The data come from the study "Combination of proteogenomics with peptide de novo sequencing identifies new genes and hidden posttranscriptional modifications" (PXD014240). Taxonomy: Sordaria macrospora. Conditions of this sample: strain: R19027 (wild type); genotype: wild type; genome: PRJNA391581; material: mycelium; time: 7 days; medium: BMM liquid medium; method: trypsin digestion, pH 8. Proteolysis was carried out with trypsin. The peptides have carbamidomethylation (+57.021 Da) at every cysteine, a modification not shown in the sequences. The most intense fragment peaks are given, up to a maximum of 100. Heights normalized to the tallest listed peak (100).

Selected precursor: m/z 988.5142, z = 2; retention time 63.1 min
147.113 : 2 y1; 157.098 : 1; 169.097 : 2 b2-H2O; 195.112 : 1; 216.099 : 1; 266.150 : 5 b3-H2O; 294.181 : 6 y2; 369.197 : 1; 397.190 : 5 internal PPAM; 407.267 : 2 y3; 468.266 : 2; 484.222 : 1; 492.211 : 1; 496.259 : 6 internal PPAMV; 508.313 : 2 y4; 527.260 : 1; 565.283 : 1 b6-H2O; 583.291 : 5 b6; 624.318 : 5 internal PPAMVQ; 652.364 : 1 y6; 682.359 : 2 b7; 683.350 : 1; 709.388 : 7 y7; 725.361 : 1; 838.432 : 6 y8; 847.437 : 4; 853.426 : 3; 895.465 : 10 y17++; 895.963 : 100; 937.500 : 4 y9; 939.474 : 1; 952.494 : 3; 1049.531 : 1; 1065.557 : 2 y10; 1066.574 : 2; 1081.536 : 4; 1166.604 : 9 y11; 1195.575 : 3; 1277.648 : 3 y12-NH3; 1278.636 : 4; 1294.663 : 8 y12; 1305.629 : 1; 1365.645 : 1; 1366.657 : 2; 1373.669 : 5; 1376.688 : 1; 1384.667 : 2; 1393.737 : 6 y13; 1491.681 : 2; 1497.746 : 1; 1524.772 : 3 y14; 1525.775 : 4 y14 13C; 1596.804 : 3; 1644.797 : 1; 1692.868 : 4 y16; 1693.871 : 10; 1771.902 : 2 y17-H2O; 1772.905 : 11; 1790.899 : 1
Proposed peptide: VSPPAMVQTQVEGGSTLFK
P(correct): 99%
Close rivals: none
Modified residues: none
Formula: C87H142N22O28S
Calculated mass: 1975.0085 Da
Mass error: +2.7 ppm
Bonds covered: 15 of 18
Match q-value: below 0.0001
Source protein: asparagine--tRNA ligase (SMACR_02218, A0A8S8ZUV0)
Protein positions: 298-316
Taxon: Sordaria macrospora
Residues the ladder does not order: V1-S2, P4-A5, G14-S15